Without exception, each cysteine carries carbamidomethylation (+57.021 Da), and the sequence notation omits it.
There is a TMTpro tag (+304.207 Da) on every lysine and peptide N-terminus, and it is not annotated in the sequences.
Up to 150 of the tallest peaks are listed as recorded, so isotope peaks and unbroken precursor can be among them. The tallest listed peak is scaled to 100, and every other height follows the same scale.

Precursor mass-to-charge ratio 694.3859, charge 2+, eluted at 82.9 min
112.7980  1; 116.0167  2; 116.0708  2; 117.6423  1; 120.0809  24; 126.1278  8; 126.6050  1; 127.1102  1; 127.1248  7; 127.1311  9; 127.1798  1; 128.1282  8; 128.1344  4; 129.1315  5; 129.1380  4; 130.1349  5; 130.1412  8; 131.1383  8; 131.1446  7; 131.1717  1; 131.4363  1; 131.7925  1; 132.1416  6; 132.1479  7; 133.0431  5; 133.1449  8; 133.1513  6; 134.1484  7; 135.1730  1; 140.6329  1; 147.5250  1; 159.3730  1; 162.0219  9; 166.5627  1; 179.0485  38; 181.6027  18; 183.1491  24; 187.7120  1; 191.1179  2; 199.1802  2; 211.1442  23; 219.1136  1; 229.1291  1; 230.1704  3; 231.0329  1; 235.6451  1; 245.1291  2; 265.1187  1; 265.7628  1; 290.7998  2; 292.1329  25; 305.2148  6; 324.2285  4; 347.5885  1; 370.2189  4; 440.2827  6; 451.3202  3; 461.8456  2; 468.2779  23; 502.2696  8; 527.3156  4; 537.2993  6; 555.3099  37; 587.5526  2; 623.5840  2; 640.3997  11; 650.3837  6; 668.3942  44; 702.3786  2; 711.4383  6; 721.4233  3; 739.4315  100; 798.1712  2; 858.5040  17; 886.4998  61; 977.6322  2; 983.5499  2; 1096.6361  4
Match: YSIAFPLLC
Match probability: 99%
Molecular formula: C60[13C]7H103N11[15N]2O16S
Mass error: +2.2 ppm
Cleavages seen: 8 of 8
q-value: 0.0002
Protein: Nck-associated protein 1 (Nckap1, P28660)
Protein positions: 565-573
Taxon: Mus musculus
Measured neutral mass: 1386.757 Da
Assignments: 739.43 [b4] | 886.50 [b5] | 668.39 [b3] | 179.05 [y1] | 555.31 [b2] | 292.13 [y2] | 120.08 [immonium F] | 183.15 [internal PL-CO] | 211.14 [internal PL] | 468.28 [b1] | 858.50 [a5] | 640.40 [a3] | 127.13 [reporter] | 126.13 [reporter] | 502.27 [y4] | 130.14 [reporter] | 133.14 [reporter] | 128.13 [reporter] | 131.14 [reporter] | 131.14 [reporter] | 134.15 [reporter] | 127.12 [reporter] | 132.15 [reporter] | 711.44 [a4] | 133.15 [reporter] | 537.30 [b2-H2O] | 132.14 [reporter] | 305.21 [tag ion] | 650.38 [b3-H2O] | 440.28 [a1] | 130.13 [reporter] | 133.04 [immonium C(cam)] | 129.13 [reporter] | 324.23 [internal PLL] | 527.32 [a2] | 1096.64 [b7] | 129.14 [reporter] | 128.13 [reporter] | 721.42 [b4-H2O] | 983.55 [b6] | 245.13 [internal FP] | 191.12 [internal AF-CO] | 219.11 [internal AF]

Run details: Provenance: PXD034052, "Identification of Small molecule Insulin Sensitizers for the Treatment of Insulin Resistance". Sample species: Mus musculus. Digestion protease: trypsin. The peptide ions were fragmented by HCD; the mass spectrometer was Orbitrap Eclipse.